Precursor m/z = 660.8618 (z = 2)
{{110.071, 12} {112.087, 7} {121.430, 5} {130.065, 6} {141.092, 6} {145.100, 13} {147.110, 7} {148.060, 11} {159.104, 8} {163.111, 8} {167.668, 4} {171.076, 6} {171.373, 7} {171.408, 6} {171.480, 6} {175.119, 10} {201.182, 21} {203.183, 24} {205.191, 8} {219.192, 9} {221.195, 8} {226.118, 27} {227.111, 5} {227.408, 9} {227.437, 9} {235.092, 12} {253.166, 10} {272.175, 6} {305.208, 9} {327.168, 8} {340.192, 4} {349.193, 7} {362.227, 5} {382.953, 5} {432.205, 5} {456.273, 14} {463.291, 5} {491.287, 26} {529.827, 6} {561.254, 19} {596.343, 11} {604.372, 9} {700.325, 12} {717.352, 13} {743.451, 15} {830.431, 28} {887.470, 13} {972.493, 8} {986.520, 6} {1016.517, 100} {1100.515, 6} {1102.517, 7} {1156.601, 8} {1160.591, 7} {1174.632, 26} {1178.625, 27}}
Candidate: [+304.2054]-WIRPQTSE, 0.95
Theoretical neutral mass: 1319.7141 Da
Cleavages seen: 5 of 7
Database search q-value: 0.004
Neutral mass: 1319.709 Da
Labelled peaks:
| m/z | ion |
|---|---|
| 830.431 | y7 |
| 491.287 | b1 |
| 561.254 | y5 |
| 743.451 | b3-NH3 |
| 717.352 | y6 |
| 700.325 | y6-NH3 |
| 235.092 | y2 |
| 148.060 | y1 |
| 604.372 | b2 |
| 327.168 | int PQT |
| 112.087 | R-NH3 immonium |
| 463.291 | a1 |

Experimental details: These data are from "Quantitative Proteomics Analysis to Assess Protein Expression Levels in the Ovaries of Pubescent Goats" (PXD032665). This sample is of Capra hircus origin. Sample details: strain: Anhui white goat; material: ovary; itraq mix: prepubertal and pubertal ovaries. Protein cleavage by trypsin. The instrument in this experiment was Q Exactive HF.